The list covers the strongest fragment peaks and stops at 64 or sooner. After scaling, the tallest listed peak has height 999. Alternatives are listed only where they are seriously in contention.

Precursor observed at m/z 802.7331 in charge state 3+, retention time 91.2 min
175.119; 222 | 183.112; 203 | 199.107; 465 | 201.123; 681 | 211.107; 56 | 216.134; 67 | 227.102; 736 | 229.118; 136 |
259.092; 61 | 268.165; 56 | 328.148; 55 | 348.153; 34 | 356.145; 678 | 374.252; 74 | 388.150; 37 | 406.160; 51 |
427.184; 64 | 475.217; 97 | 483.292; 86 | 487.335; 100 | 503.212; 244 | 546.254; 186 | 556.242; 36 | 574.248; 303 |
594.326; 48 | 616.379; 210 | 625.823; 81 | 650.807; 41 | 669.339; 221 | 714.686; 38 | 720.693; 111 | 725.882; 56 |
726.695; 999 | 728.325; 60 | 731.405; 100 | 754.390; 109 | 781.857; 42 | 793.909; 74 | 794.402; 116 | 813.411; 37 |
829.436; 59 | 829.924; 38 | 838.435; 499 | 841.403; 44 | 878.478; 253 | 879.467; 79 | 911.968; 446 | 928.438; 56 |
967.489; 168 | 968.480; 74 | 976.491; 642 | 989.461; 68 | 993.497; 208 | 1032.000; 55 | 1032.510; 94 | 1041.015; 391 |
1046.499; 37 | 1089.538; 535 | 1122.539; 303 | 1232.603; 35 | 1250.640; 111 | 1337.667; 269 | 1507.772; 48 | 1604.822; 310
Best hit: EVPEEFAPGISKEDFDEIAKR, 0.99
PTMs: none
Formula: C107H164N26O37
Calculated monoisotopic mass: 2405.1751 Da
Error: +1.0 ppm
Share of listed intensity explained: 88%
Species: Bacillus atrophaeus
Assigned peaks:
y19³⁺ 726.695
internal PE 227.102
a2 201.123
internal PEE 356.145
y17²⁺ 976.491
y19²⁺ 1089.538
y15²⁺ 838.435
internal PE-CO 199.107
y16²⁺ 911.968
y18²⁺ 1041.015
y14 1604.822
internal PEEFA 574.248
y9 1122.539
y11 1337.667
y7 878.478
internal PEEF 503.212
y1 175.119
y11²⁺ 669.339
y5 616.379
y8 993.497
y17-H2O²⁺ 967.489
b2 229.118
y14-NH3²⁺ 794.402
y10 1250.640
y13²⁺ 754.390
y4 487.335
y6 731.405
y18-H2O²⁺+i 1032.510
internal PGISK 483.292
y10²⁺ 625.823
y14-H2O²⁺ 793.909
y3 374.252
internal SK 216.134
internal EE 259.092
y15-H2O²⁺ 829.436
b2-H2O 211.107
y12²⁺ 725.882
internal PGI 268.165
y18-H2O²⁺ 1032.000
internal EEF 406.160
y13 1507.772
y15-NH3²⁺ 829.924
internal EEF-H2O 388.150
internal EFA 348.153

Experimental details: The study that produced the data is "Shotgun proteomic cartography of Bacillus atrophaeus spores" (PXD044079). The sample analysed here came from Bacillus atrophaeus ATCC 9372. Experimental condition: strain: ATCC 9372; material: spores; extract: SDS-PAGE single band, trypsin digest. Proteolytic enzyme: trypsin. Source instrument: Q Exactive HF.